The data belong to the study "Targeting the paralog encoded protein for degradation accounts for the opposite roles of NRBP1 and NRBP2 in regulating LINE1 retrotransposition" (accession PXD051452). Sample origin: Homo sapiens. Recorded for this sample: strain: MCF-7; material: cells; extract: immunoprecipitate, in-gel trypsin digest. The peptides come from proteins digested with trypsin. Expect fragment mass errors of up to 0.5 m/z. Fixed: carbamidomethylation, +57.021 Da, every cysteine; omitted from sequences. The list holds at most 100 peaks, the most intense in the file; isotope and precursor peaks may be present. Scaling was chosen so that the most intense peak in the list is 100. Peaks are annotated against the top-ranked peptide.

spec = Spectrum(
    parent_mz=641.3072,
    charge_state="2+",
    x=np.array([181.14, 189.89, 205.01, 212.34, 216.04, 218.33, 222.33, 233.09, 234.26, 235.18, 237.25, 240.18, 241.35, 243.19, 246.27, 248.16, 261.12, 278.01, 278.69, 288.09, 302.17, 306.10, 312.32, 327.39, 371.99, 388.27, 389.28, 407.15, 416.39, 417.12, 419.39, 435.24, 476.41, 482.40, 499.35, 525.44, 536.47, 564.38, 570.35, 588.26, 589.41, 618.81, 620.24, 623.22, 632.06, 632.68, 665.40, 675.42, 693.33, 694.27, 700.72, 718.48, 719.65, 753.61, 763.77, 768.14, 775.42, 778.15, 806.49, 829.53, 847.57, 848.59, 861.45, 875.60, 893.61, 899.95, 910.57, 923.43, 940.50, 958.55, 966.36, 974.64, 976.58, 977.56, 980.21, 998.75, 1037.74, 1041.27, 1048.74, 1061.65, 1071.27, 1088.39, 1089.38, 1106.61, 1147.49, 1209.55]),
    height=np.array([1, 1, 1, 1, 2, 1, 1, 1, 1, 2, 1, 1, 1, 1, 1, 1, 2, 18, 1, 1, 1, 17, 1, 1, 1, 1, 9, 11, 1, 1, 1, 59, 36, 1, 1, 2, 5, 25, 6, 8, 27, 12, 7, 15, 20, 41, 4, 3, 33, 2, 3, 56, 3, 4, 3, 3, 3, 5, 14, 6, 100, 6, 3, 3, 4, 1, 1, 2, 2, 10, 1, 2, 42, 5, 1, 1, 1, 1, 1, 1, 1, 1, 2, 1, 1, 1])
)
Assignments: 306.10 is y2 | 435.24 is y3 or a3 | 564.38 is y4 | 632.68 is prec-H2O 2+ | 718.48 is b5 | 719.65 is b5 isotope | 829.53 is b6-H2O | 847.57 is b6 | 848.59 is b6 isotope | 958.55 is b7-H2O | 976.58 is b7 | 977.56 is b7 isotope
ID: (+26.02)-YLCRVEEMR, fairly high
Modified residues: an acetaldehyde adduct on the N-terminus
Calculated mass: 1280.6006 Da
Error: -0.6 ppm
Matched intensity: 55%
Bond coverage: 3 of 8
Species: Homo sapiens
Residues whose order the peaks leave open: Y1-V5, M8-R9